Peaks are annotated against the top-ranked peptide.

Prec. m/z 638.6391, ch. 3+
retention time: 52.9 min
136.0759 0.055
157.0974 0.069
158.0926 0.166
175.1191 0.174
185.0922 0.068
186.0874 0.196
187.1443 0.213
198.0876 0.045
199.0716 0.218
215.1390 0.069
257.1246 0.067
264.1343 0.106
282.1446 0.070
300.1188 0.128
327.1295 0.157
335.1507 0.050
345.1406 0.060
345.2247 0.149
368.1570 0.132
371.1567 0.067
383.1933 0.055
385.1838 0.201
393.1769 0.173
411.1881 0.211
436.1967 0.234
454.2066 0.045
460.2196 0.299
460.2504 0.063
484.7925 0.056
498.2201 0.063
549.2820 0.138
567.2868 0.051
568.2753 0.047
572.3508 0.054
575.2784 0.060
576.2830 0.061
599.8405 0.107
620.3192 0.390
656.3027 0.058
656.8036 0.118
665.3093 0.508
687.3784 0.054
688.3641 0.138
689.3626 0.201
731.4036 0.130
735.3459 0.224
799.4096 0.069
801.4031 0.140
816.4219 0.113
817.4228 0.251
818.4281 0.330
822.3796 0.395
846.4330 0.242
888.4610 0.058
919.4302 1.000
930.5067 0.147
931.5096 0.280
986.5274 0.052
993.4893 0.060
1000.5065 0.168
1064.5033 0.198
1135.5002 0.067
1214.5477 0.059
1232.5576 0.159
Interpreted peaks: 175.1191: y(1) | 335.1507: y(2) | 436.1967: y(3) | 549.2820: y(4) | 620.3192: y(5) | 735.3459: y(6) | 822.3796: y(7) | 919.4302: y(8) | 460.2196: y(8)(2+) | 1135.5002: y(10) | 1232.5576: y(11) | 665.3093: y(12)(2+) | 186.0874: b(2) | 257.1246: b(3) | 385.1838: b(5) | 1214.5477: y(11)-H2O | 656.3027: y(12)-H2O(2+) | 368.1570: b(5)-NH3 | 567.2868: b(7)-H2O | 568.2753: b(7)-NH3 | 158.0926: a(2) | 157.0974: internal SP-CO | 185.0922: internal SP | 187.1443: internal IT-CO | 215.1390: internal IT | 264.1343: internal SPP-H2O | 282.1446: internal SPP | 300.1188: internal PSD | 371.1567: internal PSDA | 411.1881: internal PPSE | 498.2201: internal PSEPS
Peptide: NAAGAISPPSEPSDAITC[Carbamidomethyl]R (confidence 0.99)
Molecular formula: C78H128N24O30S; Monoisotopic mass: 1912.8949 Da; Bond coverage: 14 of 18; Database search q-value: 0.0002; Source protein: Titin (Ttn, A2ASS6); Location: 23224-23242; Protein's organism: Mus musculus

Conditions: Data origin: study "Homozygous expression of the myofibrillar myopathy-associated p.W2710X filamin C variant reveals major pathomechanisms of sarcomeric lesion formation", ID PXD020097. Sample organism: Mus musculus. Sample details: material: soleus muscle fiber sarcoplasm, laser-microdissected; extract: tryptic digest. Protease: trypsin. Analysis was carried out on Q Exactive.